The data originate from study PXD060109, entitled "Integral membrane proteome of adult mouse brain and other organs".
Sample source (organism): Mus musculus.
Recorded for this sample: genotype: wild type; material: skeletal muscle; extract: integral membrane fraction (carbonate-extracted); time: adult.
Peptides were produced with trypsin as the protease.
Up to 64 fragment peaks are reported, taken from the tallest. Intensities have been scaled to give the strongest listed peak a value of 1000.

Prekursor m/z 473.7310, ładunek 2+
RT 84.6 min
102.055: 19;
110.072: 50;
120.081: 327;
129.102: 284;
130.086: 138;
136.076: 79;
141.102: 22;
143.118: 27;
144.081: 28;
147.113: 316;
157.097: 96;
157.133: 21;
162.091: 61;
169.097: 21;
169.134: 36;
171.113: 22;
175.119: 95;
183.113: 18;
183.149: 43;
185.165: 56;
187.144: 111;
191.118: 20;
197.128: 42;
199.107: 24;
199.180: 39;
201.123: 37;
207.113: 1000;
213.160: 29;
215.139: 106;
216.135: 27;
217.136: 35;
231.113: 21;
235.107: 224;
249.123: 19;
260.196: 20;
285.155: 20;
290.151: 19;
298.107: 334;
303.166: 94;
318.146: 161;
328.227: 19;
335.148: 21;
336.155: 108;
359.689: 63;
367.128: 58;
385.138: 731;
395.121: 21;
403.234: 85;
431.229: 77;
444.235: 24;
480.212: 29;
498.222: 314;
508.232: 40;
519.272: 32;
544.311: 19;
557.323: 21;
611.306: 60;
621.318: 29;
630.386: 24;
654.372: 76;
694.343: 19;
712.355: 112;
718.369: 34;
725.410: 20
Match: SFTLISC[Trioxidation]K
Estimated confidence: probable, 90%
Modifications: trioxidation on C7; Precursor mass error: -0.3 ppm; Share of listed intensity explained: 76%; Cleavages seen: 6 of 7; Stretches of unproven order: S1-F2
Fragment assignments: 147.113 (y1), 298.107 (y2), 385.138 (y3), 498.222 (y4), 611.306 (y5), 712.355 (y6), 235.107 (b2), 336.155 (b3), 129.102 (y1-H2O), 130.086 (y1-NH3), 367.128 (y3-H2O), 480.212 (y4-H2O), 694.343 (y6-H2O), 318.146 (b3-H2O), 431.229 (b4-H2O), 544.311 (b5-H2O), 207.113 (a2), 183.113 (int IS-H2O), 187.144 (int TL-CO), 197.128 (int TL-H2O), 201.123 (int IS), 215.139 (int TL), 231.113 (int FT-H2O), 249.123 (int FT), 120.081 (imm(F))